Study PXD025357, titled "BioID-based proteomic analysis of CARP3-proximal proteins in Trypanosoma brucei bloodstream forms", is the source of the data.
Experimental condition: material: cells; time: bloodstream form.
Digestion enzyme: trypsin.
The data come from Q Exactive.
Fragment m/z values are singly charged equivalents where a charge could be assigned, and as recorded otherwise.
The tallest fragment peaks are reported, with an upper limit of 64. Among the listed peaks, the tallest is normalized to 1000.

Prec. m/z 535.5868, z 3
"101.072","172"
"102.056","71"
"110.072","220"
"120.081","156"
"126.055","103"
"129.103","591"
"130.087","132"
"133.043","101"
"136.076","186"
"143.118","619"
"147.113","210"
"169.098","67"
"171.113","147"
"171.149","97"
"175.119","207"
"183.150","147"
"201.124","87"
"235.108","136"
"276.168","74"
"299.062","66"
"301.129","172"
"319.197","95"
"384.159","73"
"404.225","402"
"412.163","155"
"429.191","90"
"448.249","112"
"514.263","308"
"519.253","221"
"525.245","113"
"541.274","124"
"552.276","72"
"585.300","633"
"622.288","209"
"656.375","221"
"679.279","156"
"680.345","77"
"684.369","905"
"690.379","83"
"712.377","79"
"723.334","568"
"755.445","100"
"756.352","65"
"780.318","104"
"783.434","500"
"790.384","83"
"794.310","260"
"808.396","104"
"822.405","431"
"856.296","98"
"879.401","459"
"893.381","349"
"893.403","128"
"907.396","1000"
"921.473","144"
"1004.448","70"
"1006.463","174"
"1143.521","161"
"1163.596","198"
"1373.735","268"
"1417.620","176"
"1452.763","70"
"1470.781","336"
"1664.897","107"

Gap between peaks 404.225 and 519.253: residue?
A residue mass of 115.027, that of aspartate (D), matches the observed gap of 115.028.

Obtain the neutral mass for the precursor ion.
1603.739 Da = 3 × (m/z − 1.00728).

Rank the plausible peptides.
GLQYHIVDC[+57.0215]DGATR
Certainty: 0.99

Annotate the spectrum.
143.118 a2
404.225 y4
893.381 y8
794.310 y7
519.253 y5
110.072 imm(H)
175.119 y1
136.076 imm(Y)
1417.620 y12-17
1006.463 y9
101.072 imm(Q)
1143.521 y10
679.279 y6
171.113 b2
133.043 imm(C(cam))
429.191 int. QYH
712.377 b6
276.168 y2

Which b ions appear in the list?
b2 and b6.